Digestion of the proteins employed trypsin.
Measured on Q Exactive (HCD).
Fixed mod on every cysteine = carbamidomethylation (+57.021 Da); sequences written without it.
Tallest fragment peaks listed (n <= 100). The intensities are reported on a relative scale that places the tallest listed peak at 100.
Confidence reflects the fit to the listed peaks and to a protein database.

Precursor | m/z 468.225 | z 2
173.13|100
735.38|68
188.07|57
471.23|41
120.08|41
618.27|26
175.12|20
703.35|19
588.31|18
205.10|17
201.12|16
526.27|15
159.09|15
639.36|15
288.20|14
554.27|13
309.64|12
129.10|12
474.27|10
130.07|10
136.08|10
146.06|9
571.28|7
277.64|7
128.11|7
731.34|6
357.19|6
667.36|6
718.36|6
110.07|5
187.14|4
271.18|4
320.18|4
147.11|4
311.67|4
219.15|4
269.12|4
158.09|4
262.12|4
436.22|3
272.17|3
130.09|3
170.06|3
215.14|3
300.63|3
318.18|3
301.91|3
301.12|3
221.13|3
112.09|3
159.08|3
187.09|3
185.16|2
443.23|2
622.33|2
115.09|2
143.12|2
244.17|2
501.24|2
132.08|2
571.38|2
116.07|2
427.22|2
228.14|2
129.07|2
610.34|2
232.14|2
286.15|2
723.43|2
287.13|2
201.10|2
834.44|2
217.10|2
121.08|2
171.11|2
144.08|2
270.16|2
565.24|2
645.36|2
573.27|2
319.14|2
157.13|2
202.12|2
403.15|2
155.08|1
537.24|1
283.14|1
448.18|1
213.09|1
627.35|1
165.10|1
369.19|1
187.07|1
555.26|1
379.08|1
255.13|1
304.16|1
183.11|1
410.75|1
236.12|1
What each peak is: {"205.10": "y1 +W", "318.18": "y2 +L", "228.14": "b2 +RA", "357.19": "b3 +E", "471.23": "b4 +N", "236.12": "b4++", "618.27": "b5 +M(ox)", "309.64": "b5++", "731.34": "b6 +L", "187.09": "y1-H2O", "554.27": "b5-CH4SO", "300.63": "b5-H2O++", "301.12": "b5-NH3++", "443.23": "a4", "703.35": "a6", "436.22": "p-CH4SO++", "112.09": "immonium R-NH3", "159.09": "immonium W"}
Top hit: RAENM(ox)LW, probability 0.95
Molecular formula: C40H62N12O12S; Bonds covered: 5 of 6; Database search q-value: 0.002; Precursor neutral mass: 934.435 Da